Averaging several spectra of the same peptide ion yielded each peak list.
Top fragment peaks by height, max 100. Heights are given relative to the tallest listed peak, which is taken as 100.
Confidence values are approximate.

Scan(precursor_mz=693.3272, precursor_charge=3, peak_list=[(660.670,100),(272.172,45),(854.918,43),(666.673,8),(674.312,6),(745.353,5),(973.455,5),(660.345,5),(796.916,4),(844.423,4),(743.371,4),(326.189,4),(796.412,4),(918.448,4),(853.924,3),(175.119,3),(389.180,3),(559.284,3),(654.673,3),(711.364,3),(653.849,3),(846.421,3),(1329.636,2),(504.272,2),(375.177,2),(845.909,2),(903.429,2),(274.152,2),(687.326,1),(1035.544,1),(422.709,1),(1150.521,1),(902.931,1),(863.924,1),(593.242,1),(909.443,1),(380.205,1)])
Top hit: [iTRAQ4plex]-EDGIDAVEVAADRPGS[Phospho]PR, near certain
Elemental formula: C80[13C]3H137N25[15N]O34P | Matched intensity: 88% | Backbone bonds with an ion: 11 of 17 | Source protein: Splicing regulator SDE2 (Sde2, Q8K1J5) | Organism: Mus musculus
Marked peaks: 175.12 is y1, 272.17 is y2, 593.24 is y5, 375.18 is y6++, 274.15 is b1, 389.18 is b2, 559.28 is b4, 674.31 is b5, 745.35 is b6, 844.42 is b7, 973.46 is b8, 1329.64 is b12, 743.37 is b13++, 326.19 is y6-H3PO4++, 504.27 is y10-H3PO4++, 653.85 is y13-H3PO4++, 711.36 is y14-H3PO4++, 796.41 is y16-H3PO4++, 853.92 is y17-H3PO4++, 854.92 is b16-H3PO4++, 660.67 is parent-H3PO4+++, 687.33 is parent-H2O+++, 796.92 is y16-H3PO4++ iso1

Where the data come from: The specimen is from Mus musculus. Fragment ions were generated by HCD.